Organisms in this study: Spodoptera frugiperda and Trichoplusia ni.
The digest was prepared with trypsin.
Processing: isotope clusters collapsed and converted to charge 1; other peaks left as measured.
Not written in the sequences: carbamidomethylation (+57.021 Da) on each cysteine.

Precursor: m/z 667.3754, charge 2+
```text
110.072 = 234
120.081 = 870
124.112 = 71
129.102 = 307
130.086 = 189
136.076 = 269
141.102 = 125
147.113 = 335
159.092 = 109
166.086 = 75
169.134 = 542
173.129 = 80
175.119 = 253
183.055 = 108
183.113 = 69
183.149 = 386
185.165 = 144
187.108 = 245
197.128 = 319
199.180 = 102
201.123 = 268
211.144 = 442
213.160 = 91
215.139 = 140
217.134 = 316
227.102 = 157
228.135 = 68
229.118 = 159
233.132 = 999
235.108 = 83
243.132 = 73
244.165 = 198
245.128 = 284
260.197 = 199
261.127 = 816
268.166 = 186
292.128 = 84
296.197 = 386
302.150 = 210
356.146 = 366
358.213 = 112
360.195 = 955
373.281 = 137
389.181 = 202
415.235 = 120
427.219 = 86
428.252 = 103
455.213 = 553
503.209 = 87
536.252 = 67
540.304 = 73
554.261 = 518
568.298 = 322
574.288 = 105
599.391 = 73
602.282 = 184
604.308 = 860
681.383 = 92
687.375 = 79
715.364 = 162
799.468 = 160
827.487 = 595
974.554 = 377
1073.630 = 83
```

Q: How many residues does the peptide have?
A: Its length is 11 residues.

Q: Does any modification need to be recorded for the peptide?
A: Yes. What should be reported: oxidation on M1.

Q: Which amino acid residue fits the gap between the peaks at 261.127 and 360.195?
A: A residue mass of 99.068, that of valine (V), matches the observed gap of 99.068.

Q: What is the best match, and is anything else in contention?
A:
- M[Oxidation]LVFPEEVILK (confidence 0.99)

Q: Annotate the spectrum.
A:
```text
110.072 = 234 [?]
120.081 = 870 [F immonium]
124.112 = 71 [?]
129.102 = 307 [y1-18]
130.086 = 189 [y1-17]
136.076 = 269 [?]
141.102 = 125 [?]
147.113 = 335 [y1]
159.092 = 109 [?]
166.086 = 75 [?]
169.134 = 542 [?]
173.129 = 80 [?]
175.119 = 253 [?]
183.055 = 108 [?]
183.113 = 69 [?]
183.149 = 386 [?]
185.165 = 144 [?]
187.108 = 245 [?]
197.128 = 319 [b2-64]
199.180 = 102 [?]
201.123 = 268 [?]
211.144 = 442 [?]
213.160 = 91 [?]
215.139 = 140 [?]
217.134 = 316 [?]
227.102 = 157 [?]
228.135 = 68 [?]
229.118 = 159 [?]
233.132 = 999 [a2]
235.108 = 83 [?]
243.132 = 73 [?]
244.165 = 198 [?]
245.128 = 284 [?]
260.197 = 199 [y2]
261.127 = 816 [b2]
268.166 = 186 [?]
292.128 = 84 [?]
296.197 = 386 [b3-64]
302.150 = 210 [?]
356.146 = 366 [int PEE]
358.213 = 112 [?]
360.195 = 955 [b3]
373.281 = 137 [y3]
389.181 = 202 [?]
415.235 = 120 [?]
427.219 = 86 [?]
428.252 = 103 [?]
455.213 = 553 [int PEEV]
503.209 = 87 [?]
536.252 = 67 [?]
540.304 = 73 [?]
554.261 = 518 [?]
568.298 = 322 [int PEEVI]
574.288 = 105 [?]
599.391 = 73 [?]
602.282 = 184 [?]
604.308 = 860 [?]
681.383 = 92 [int PEEVIL]
687.375 = 79 [?]
715.364 = 162 [?]
799.468 = 160 [?]
827.487 = 595 [y7]
974.554 = 377 [y8]
1073.630 = 83 [y9]
```

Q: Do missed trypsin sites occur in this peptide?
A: No.

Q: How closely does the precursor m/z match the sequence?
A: From the calculated m/z, 667.3754, an error of 0.0 ppm follows.

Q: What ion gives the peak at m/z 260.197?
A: m/z 260.197 is assigned as y2, that is, the last 2 residues (LK), charge 1+.